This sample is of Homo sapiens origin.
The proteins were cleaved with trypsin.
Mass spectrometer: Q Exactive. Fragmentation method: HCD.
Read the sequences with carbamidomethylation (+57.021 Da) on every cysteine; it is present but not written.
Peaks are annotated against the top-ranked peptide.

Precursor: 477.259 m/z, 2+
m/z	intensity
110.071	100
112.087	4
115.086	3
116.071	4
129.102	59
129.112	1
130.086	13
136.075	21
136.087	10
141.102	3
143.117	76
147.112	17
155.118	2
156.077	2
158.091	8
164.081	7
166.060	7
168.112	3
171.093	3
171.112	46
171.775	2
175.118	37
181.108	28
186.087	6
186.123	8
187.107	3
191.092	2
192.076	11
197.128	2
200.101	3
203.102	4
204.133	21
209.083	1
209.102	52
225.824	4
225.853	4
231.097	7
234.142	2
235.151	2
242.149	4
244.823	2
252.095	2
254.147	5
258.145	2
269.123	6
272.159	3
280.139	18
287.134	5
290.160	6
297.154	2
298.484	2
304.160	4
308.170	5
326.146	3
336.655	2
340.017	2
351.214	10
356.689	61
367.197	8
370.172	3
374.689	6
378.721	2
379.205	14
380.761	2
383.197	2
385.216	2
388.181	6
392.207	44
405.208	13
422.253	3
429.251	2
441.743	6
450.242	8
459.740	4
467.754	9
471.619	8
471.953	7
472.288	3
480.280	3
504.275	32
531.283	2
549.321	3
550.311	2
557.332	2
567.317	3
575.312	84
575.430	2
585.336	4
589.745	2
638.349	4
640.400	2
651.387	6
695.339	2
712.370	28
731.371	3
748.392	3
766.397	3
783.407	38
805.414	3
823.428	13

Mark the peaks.
110.071 imm. H, 112.087 imm. R-NH3, 129.112 imm. R, 143.117 a2, 158.091 y1-NH3, 171.112 b2, 175.118 y1, 181.108 int(AH-CO), 203.102 int(TE-CO), 209.102 int(AH), 231.097 int(TE), 242.149 b3, 254.147 int(AVT-H2O), 272.159 int(AVT), 280.139 int(AHA), 287.134 y2-NH3, 304.160 y2, 308.170 int(VAH), 351.214 a4, 356.689 y6++, 379.205 b4, 388.181 y3-NH3, 392.207 y7++, 405.208 y3, 441.743 y8++, 450.242 b5, 504.275 y4, 575.312 y5, 695.339 y6-NH3, 712.370 y6, 783.407 y7

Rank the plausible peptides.
AVAHAVTER
Certainty: 0.99

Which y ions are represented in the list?
y1, y2, y3, y4, y5, y6, y7 and y8.

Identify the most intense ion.
m/z 110.071 is imm. H: the immonium ion of histidine.